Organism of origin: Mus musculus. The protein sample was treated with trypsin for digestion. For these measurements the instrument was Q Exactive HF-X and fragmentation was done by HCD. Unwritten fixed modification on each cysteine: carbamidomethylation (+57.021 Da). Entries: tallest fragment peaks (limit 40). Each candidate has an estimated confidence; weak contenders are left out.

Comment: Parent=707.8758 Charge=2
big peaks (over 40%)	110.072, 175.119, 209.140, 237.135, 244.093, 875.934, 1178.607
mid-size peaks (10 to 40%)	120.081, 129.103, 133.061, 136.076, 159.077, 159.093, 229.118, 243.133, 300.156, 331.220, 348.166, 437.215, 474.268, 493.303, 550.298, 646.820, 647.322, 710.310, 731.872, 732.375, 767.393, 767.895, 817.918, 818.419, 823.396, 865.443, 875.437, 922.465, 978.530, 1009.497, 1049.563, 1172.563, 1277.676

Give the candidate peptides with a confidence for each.
HVEAIYIDIADR (probable, 90%)

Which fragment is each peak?
imm(H) at 110.07, imm(Y) at 136.08, y1 at 175.12, a2 at 209.14, internal VE at 229.12, b2 at 237.14, internal VEA at 300.16, b3-H2O at 348.17, b4 at 437.22, y4 at 474.27, b5 at 550.30, y7 at 865.44, y8 at 978.53, y9 at 1049.56, y10 at 1178.61, y11 at 1277.68
Probably co-isolated: DQYSVIFESGDR [z=2] - b2 at 244.09, y6 at 710.31, y7 at 823.40, y8 at 922.47, y9 at 1009.50, y10 at 1172.56